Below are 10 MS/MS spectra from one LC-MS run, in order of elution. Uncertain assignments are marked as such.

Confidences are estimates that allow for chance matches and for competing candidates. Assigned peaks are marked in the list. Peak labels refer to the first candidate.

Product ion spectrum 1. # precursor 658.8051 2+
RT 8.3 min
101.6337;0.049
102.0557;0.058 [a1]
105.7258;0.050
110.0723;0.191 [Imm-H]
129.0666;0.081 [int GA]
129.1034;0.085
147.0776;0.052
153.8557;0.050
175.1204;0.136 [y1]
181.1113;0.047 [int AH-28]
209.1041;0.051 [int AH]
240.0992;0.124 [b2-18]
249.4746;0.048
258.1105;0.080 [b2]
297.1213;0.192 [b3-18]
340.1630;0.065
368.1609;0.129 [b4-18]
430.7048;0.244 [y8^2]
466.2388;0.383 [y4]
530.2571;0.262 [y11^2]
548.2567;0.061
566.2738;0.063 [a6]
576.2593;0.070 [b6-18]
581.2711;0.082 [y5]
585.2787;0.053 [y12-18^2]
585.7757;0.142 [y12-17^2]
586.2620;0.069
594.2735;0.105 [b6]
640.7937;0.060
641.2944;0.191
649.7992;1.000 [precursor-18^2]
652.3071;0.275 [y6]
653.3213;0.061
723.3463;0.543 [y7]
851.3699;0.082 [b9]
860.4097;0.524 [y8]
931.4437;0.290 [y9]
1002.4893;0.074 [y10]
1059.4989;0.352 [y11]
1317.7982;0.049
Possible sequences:
  EQGAAHAADGYAR (confident)
Specificity: one end was not made by the enzyme

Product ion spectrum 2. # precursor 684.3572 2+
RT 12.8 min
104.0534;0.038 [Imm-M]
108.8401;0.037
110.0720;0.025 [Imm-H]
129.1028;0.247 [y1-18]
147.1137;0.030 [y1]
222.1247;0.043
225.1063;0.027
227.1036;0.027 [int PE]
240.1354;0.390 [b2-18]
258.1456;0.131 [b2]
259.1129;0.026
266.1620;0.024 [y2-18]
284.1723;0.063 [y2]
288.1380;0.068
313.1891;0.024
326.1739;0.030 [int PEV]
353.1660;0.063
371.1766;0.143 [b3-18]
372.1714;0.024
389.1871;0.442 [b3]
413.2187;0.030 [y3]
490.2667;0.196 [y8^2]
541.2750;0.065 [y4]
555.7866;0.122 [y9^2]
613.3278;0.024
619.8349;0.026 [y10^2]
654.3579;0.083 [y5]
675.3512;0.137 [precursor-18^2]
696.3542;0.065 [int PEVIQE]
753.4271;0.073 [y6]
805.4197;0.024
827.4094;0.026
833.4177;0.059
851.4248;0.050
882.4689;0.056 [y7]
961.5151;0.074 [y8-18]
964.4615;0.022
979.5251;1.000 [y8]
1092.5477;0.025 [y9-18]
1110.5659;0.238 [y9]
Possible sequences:
  EKMPEVIQEHK (confident)
Specificity: one end was not made by the enzyme

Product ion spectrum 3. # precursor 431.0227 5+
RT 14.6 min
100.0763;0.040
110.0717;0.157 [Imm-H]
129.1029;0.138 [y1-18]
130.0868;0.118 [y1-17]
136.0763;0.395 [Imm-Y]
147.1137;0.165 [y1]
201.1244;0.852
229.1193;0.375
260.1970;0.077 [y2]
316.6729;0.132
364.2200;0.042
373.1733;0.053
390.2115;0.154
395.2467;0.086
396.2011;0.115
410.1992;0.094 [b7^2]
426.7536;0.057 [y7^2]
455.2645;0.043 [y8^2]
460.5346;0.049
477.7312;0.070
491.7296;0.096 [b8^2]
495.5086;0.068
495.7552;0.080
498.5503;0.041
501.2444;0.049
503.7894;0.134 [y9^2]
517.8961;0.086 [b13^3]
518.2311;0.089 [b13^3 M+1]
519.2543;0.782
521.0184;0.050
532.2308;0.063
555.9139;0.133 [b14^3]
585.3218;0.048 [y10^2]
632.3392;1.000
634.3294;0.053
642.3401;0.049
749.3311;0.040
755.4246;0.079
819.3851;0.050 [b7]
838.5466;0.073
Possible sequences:
  ATHDRTHYYPGHDNLLIK (confident)
Specificity: one end was not made by the enzyme

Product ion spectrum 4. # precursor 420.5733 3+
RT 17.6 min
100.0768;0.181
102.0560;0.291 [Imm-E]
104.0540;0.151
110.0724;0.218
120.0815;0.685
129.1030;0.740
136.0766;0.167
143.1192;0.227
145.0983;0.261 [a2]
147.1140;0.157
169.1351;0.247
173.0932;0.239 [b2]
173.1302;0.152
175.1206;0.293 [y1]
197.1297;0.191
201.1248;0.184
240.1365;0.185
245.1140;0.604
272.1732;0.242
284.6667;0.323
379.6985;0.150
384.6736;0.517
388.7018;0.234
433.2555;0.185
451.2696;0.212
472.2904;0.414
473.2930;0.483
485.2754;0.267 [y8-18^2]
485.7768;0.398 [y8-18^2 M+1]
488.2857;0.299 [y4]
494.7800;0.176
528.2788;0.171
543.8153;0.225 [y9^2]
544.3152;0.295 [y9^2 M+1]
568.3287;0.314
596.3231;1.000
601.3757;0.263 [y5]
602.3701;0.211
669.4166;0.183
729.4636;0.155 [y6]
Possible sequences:
  ATVEEKIELAR isolated at M+1 (confident)

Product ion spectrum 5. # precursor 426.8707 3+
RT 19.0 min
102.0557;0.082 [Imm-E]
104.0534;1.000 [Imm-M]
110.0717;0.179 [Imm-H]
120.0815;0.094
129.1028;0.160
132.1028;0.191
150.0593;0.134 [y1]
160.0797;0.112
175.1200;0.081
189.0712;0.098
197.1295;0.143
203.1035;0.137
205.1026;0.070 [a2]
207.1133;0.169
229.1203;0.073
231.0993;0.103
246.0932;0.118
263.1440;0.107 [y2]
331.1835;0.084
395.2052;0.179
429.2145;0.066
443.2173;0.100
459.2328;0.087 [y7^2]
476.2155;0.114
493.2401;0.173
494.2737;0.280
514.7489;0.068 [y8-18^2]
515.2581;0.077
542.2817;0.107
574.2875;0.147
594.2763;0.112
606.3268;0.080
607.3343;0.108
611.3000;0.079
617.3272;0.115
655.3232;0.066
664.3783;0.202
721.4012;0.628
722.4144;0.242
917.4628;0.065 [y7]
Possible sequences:
  MTEM[Oxidation]EKLHIM (likely)

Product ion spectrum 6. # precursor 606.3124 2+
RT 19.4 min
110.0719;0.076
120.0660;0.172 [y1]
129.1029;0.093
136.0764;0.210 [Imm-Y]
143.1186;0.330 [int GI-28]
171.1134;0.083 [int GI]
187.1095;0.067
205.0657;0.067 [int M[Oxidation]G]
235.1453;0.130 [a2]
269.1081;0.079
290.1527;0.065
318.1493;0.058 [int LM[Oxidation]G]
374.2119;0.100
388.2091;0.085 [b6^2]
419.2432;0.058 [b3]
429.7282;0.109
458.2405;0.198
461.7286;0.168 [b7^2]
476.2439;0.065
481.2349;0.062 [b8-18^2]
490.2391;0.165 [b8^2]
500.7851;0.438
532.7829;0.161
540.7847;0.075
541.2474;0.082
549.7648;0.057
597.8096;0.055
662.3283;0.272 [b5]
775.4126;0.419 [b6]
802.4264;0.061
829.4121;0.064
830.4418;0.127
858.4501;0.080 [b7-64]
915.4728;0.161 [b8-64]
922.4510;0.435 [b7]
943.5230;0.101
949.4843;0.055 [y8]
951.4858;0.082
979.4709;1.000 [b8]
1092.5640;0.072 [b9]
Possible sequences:
  YVRQDLM[Oxidation]GIT (confident)
Specificity: one end was not made by the enzyme

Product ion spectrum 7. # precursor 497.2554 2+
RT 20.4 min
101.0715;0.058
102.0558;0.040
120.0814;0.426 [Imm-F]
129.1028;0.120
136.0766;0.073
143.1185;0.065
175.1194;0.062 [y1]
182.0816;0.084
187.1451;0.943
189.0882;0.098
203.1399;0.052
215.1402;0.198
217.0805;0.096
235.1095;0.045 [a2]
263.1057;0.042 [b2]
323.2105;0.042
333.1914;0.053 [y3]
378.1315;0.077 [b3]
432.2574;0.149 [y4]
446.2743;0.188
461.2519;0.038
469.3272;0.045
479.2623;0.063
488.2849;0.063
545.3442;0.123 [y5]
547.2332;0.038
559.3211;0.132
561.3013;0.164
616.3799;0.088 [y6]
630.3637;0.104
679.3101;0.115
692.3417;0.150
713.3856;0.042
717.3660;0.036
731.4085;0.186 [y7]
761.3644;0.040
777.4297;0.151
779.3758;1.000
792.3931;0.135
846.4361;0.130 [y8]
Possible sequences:
  FDDALVASR (confident)
Specificity: one end was not made by the enzyme

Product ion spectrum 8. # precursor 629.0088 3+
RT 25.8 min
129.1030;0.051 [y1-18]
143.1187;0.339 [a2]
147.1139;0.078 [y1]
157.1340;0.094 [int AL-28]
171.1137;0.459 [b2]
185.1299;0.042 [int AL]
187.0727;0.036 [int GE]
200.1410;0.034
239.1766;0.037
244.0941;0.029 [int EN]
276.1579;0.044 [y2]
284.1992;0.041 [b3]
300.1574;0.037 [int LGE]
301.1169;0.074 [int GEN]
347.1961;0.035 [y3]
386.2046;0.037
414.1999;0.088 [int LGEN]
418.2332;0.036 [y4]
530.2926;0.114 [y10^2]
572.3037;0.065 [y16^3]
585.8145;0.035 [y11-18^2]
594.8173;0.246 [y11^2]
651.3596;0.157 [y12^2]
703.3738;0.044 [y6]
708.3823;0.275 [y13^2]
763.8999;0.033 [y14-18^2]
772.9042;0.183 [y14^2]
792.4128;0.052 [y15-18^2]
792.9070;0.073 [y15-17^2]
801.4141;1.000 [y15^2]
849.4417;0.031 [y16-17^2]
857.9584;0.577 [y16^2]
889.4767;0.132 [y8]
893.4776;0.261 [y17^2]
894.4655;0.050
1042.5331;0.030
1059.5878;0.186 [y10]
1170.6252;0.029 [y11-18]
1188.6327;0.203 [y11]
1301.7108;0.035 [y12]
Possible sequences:
  VALGENIEGLSVREAAEK (confident)
Specificity: one end was not made by the enzyme

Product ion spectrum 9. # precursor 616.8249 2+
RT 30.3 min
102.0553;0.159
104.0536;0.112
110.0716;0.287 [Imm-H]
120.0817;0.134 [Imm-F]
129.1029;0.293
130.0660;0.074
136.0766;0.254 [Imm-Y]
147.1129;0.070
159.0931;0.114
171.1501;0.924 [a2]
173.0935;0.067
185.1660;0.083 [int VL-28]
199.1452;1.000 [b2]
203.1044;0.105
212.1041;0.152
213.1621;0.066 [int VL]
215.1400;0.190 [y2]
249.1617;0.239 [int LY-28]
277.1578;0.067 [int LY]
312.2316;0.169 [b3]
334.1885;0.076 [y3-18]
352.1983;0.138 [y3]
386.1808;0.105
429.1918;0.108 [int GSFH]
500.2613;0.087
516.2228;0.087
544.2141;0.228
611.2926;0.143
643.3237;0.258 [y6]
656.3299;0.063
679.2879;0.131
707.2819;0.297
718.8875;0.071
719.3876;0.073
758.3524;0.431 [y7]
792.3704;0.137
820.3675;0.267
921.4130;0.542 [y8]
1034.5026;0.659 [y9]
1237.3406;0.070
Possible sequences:
  VVLYDGSFHPV (confident)
Specificity: one end was not made by the enzyme

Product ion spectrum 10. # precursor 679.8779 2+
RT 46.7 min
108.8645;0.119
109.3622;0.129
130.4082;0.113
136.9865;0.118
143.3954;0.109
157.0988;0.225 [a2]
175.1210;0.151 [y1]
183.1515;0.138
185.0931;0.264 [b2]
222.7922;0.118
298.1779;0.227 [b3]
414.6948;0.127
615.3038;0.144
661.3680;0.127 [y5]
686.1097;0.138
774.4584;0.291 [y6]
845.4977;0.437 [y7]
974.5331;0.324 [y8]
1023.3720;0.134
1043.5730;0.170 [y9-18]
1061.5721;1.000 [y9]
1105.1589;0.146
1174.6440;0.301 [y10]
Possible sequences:
  SPISEALLLMER (confident)
Specificity: one end was not made by the enzyme

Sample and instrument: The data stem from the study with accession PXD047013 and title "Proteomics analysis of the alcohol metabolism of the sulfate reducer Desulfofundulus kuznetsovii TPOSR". Sample origin: Desulfofundulus sp. TPOSR. Cell pellets sonicated in Tris-HCl, reduced (DTT), denatured (urea), alkylated (acrylamide), protein aggregation capture on magnetic beads, trypsin digestion, C8 cleanup; nanoLC C18 50 min gradient, Orbitrap Exploris 480 MS/MS, label-free quantification. Sample conditions: strain: TPOSR (DSM 110707); genome: GCF_011393055.1; material: cells; treatment: methanol (20 mM) as electron donor; time: mid-exponential phase. Peptides were produced with trypsin as the protease. Which instrument and fragmentation? Orbitrap Exploris 480 and HCD.